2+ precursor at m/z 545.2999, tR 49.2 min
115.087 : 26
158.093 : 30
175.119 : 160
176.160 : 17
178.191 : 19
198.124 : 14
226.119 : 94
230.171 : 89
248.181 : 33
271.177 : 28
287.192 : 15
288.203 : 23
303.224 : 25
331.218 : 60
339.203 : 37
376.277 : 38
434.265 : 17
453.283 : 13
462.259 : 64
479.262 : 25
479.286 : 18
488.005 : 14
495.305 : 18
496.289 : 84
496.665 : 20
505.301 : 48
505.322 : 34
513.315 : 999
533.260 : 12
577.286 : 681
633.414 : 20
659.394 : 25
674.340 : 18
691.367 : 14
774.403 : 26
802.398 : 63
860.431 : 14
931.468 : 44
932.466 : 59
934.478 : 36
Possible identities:
1. [TMT6plex]-TMDPQLR, confident
Modified residues: a TMT 6/10/11-plex tag on the N-terminus
Elemental formula: C43[13C]4H81N12[15N]O14S
Calculated monoisotopic mass: 1088.5851 Da
Error: +0.1 ppm
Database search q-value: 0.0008
Protein match: Fatty acid synthase (FASN, P49327)
Species: Homo sapiens
Precursor neutral mass: 1088.585 Da
Peak identities:
* 513.315 = y4
* 577.286 = b3
* 175.119 = y1
* 226.119 = int. PQ
* 230.171 = intact tag
* 496.289 = y4-NH3
* 462.259 = b2
* 802.398 = b5
* 331.218 = b1
* 339.203 = int. PQL
* 158.093 = y1-NH3
* 271.177 = y2-NH3
* 774.403 = a5
* 303.224 = a1
* 288.203 = y2
* 495.305 = y4-H2O
* 674.340 = b4
* 434.265 = a2
* 198.124 = int. PQ-CO

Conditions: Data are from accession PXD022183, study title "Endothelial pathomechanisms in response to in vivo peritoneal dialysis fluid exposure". Sample from Homo sapiens. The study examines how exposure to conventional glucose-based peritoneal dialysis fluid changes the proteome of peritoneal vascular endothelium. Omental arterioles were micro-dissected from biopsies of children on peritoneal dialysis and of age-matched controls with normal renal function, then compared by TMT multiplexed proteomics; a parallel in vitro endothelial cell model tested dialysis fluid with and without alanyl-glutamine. The proteins underwent trypsin digestion. Run on Q Exactive, fragmented with HCD.